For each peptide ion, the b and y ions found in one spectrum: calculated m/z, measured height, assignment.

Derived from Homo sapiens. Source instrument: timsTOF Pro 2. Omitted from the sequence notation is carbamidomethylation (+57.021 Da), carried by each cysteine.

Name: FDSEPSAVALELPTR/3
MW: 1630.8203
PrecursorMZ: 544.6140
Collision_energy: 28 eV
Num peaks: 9
373.219 490 y3
486.303 708 y4
615.346 799 y5
728.430 999 y6
734.299 612 b7
799.467 587 y7
833.368 85 b8
898.536 430 y8
904.405 715 b9

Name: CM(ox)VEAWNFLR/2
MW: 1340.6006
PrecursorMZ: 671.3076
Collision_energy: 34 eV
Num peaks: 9
407.142 635 b3
536.184 697 b4
549.314 307 y4
607.221 738 b5
735.394 979 y5
793.301 763 b6
806.431 871 y6
935.473 999 y7
1034.542 51 y8

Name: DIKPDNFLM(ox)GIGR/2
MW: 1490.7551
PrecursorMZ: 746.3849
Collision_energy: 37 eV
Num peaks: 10
357.213 593 b3
402.246 999 y4
569.293 511 b5
662.365 483 y6
809.434 277 y7
830.404 488 b7
923.477 411 y8
1038.504 57 y9
1090.524 469 b9
1135.556 593 y10